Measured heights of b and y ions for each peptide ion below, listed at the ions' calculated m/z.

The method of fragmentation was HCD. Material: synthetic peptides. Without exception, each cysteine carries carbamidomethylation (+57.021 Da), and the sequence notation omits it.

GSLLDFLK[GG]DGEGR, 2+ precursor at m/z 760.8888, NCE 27
```text
1150.549:100 [y(9)]
775.369:68 [y(6)]
1035.522:53 [y(8)]
533.231:48 [y(5)]
888.453:47 [y(7)]
632.320:33 [y(10)++]
418.204:27 [y(4)]
258.145:24 [b(3)]
1263.633:22 [y(10)]
232.140:15 [y(2)]
633.324:14 [b(6)]
688.862:14 [y(11)++]
732.378:14 [y(12)++]
486.256:13 [b(5)]
746.408:13 [b(7)]
1289.637:13 [b(11)]
988.546:12 [b(8)]
371.229:11 [b(4)]
518.265:11 [y(8)++]
1103.573:9 [b(9)]
175.119:7 [y(1)]
```

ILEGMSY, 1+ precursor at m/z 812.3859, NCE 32
```text
227.175:100 [b(2)]
269.113:96 [y(2)]
413.239:35 [b(4)]
182.081:18 [y(1)]
356.218:16 [b(3)]
400.154:13 [y(3)]
586.218:8 [y(5)]
544.280:6 [b(5)]
457.175:5 [y(4)]
631.312:5 [b(6)]
699.302:5 [y(6)]
```

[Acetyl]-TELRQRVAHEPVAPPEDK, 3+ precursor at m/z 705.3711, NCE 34
```text
765.413:100 [b(13)++]
631.834:41 [b(10)++]
585.288:40 [y(5)]
262.140:33 [y(2)]
729.894:32 [b(12)++]
926.987:29 [b(16)++]
984.500:24 [b(17)++]
147.113:17 [y(1)]
488.235:14 [y(4)]
567.312:13 [b(9)++]
813.939:9 [b(14)++]
680.360:7 [b(11)++]
852.446:7 [y(8)]
656.325:6 [y(6)]
413.730:2 [b(6)++]
542.293:2 [b(4)]
862.466:2 [b(15)++]
```

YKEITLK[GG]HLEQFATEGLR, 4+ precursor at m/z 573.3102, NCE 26
```text
575.315:100 [y(5)]
474.267:36 [y(4)]
345.224:28 [y(3)]
749.407:26 [b(11)++]
646.352:23 [y(6)]
822.941:22 [b(12)++]
858.459:19 [b(13)++]
572.642:14 [b(13)+++]
564.314:13 [b(8)++]
288.161:12 [y(5)++]
548.963:11 [b(12)+++]
534.292:9 [b(4)]
292.166:8 [b(2)]
606.325:7 [b(14)+++]
793.420:6 [y(7)]
499.940:5 [b(11)+++]
685.377:5 [b(10)++]
421.208:4 [b(3)]
175.119:3 [y(1)]
635.340:3 [b(5)]
908.983:3 [b(14)++]
288.203:2 [y(2)]
323.680:2 [y(6)++]
620.856:2 [b(9)++]
709.723:2 [y(17)+++]
748.424:2 [b(6)]
771.905:2 [y(12)++]
397.214:1 [y(7)++]
457.254:1 [b(10)+++]
514.939:1 [y(12)+++]
649.339:1 [b(15)+++]
```

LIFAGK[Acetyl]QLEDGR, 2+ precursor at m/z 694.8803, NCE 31
```text
1162.585:100 [y(10)]
944.480:94 [y(8)]
1015.517:77 [y(9)]
227.175:59 [b(2)]
717.353:41 [y(6)]
232.140:36 [y(2)]
589.294:28 [y(5)]
581.796:23 [y(10)++]
374.244:18 [b(3)]
476.210:18 [y(4)]
887.458:17 [y(7)]
347.167:15 [y(3)]
508.262:8 [y(9)++]
472.743:5 [y(8)++]
1275.669:5 [y(11)]
175.119:4 [y(1)]
444.233:4 [y(7)++]
445.281:3 [b(4)]
```

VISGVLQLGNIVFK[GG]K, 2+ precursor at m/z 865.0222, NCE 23
```text
919.536:100 [y(7)]
758.946:83 [y(13)++]
1273.763:56 [y(10)]
1032.620:54 [y(8)]
456.282:47 [b(5)]
1160.679:45 [y(9)]
810.508:44 [b(8)]
536.319:39 [y(3)]
697.424:36 [b(7)]
569.366:30 [b(6)]
635.388:22 [y(4)]
715.430:22 [y(12)++]
1193.725:21 [b(12)]
389.251:16 [y(2)]
1094.657:16 [b(11)]
862.515:15 [y(6)]
147.113:14 [y(1)]
357.213:14 [b(4)]
1340.794:13 [b(13)]
867.530:12 [b(9)]
1516.885:9 [y(13)]
213.160:8 [b(2)]
981.573:8 [b(10)]
637.385:7 [y(10)++]
686.919:6 [y(11)++]
791.969:6 [b(14)++]
1429.853:5 [y(12)]
815.488:4 [y(14)++]
```

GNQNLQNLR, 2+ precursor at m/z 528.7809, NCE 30
```text
530.305:100 [y(4)]
757.432:90 [y(6)]
643.389:72 [y(5)]
402.246:63 [y(3)]
175.119:26 [y(1)]
885.490:25 [y(7)]
172.072:23 [b(2)]
288.203:23 [y(2)]
300.130:12 [b(3)]
527.257:8 [b(5)]
443.249:7 [y(7)++]
414.173:6 [b(4)]
322.198:3 [y(5)++]
```

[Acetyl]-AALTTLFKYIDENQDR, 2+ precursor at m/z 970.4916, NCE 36
```text
298.176:100 [b(3)]
1052.464:83 [y(8)]
661.290:62 [y(5)]
1180.559:59 [y(9)]
185.092:53 [b(2)]
1327.628:51 [y(10)]
175.119:32 [y(1)]
889.401:32 [y(7)]
399.224:29 [b(4)]
532.247:24 [y(4)]
1440.712:23 [y(11)]
776.317:21 [y(6)]
1541.759:15 [y(12)]
1642.807:8 [y(13)]
```

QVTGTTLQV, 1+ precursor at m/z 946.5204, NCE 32
```text
228.134:100 [b(2)]
246.145:63 [y(2)]
329.182:38 [b(3)]
701.383:34 [b(7)]
487.251:31 [b(5)]
588.299:26 [b(6)]
829.441:17 [b(8)]
359.229:15 [y(3)]
386.203:15 [b(4)]
719.393:15 [y(7)]
460.277:5 [y(4)]
561.324:3 [y(5)]
618.346:3 [y(6)]
818.462:3 [y(8)]
```

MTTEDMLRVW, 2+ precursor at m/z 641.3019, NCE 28
```text
1049.508:100 [y(8)]
819.418:60 [y(6)]
205.097:55 [y(1)]
948.461:44 [y(7)]
1150.556:33 [y(9)]
233.095:32 [b(2)]
704.391:23 [y(5)]
460.267:22 [y(3)]
573.351:21 [y(4)]
978.438:19 [b(8)]
1077.507:14 [b(9)]
304.166:13 [y(2)]
525.258:10 [y(8)++]
489.723:7 [b(8)++]
578.213:6 [b(5)]
575.782:4 [y(9)++]
334.143:2 [b(3)]
463.186:2 [b(4)]
474.734:2 [y(7)++]
```

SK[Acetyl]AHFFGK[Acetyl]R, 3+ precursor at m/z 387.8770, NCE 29
```text
696.383:100 [y(5)]
549.314:82 [y(4)]
402.246:58 [y(3)]
417.224:46 [y(6)++]
452.743:24 [y(7)++]
537.796:24 [y(8)++]
466.241:23 [b(4)]
175.119:15 [y(1)]
258.145:11 [b(2)]
329.182:9 [b(3)]
833.442:9 [y(6)]
233.624:4 [b(4)++]
613.309:4 [b(5)]
275.161:3 [y(4)++]
345.224:3 [y(2)]
904.479:3 [y(7)]
```

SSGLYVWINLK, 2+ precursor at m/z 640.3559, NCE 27
```text
935.535:100 [y(7)]
772.472:69 [y(6)]
673.403:65 [y(5)]
232.093:31 [b(3)]
1105.641:25 [y(9)]
345.177:21 [b(4)]
487.324:18 [y(4)]
374.240:12 [y(3)]
508.240:12 [b(5)]
175.071:11 [b(2)]
607.309:7 [b(6)]
1048.619:7 [y(8)]
147.113:6 [y(1)]
468.271:4 [y(7)++]
793.388:4 [b(7)]
260.197:3 [y(2)]
1020.515:3 [b(9)]
```

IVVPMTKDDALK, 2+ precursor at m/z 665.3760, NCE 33
```text
213.160:100 [b(2)]
1018.524:95 [y(9)]
509.766:85 [y(9)++]
559.300:21 [y(10)++]
790.430:20 [y(7)]
1117.592:15 [y(10)]
921.471:14 [y(8)]
147.113:11 [y(1)]
312.228:7 [b(3)]
561.288:7 [y(5)]
446.261:6 [y(4)]
331.234:5 [y(3)]
689.383:5 [y(6)]
461.239:4 [y(8)++]
260.197:3 [y(2)]
608.834:2 [y(11)++]
1216.661:1 [y(11)]
```